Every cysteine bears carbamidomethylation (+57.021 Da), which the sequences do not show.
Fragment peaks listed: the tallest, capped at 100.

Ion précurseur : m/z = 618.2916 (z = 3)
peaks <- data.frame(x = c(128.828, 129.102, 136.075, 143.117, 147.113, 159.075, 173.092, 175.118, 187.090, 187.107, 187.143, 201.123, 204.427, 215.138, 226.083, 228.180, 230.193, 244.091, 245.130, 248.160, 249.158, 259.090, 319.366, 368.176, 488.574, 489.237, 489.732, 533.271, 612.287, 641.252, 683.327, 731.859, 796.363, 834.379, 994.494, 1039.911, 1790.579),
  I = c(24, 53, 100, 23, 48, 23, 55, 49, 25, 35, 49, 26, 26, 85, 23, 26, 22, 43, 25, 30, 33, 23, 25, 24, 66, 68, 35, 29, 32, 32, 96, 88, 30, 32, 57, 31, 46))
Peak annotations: y13 2+ 683.327; y14 2+ 731.859; y9-NH3 2+ 489.237; y9 994.494; y1-H2O 129.102; y1 147.113; b2 244.091; parent-H2O 3+ 612.287; y2 248.160; y10 2+ 533.271; b2-H2O 226.083
Peptide: QDFPGGWAGDKNNAFTK
ID confidence: 90%
Modifications: none
Matched intensity: 37%
Bond coverage: 7 of 16
Protein: Glycosidase (SAMN05444388_101546, A0A1M5GSC5)
Protein's organism: Flavobacterium johnsoniae

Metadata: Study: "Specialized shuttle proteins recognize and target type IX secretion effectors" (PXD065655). Sample origin: Flavobacterium johnsoniae. Conditions of this sample: strain: CJ1827 (streptomycin-resistant derivative of ATCC 17061); material: cell lysate; medium: Casitone Yeast Extract (CYE); extract: anti-GFP co-immunoprecipitation after DSSO cross-linking. Proteolysis was carried out with trypsin. MS instrument: Q Exactive Plus. The peak lists were processed by MaxQuant, which moves fragments of known charge to their 1+ m/z.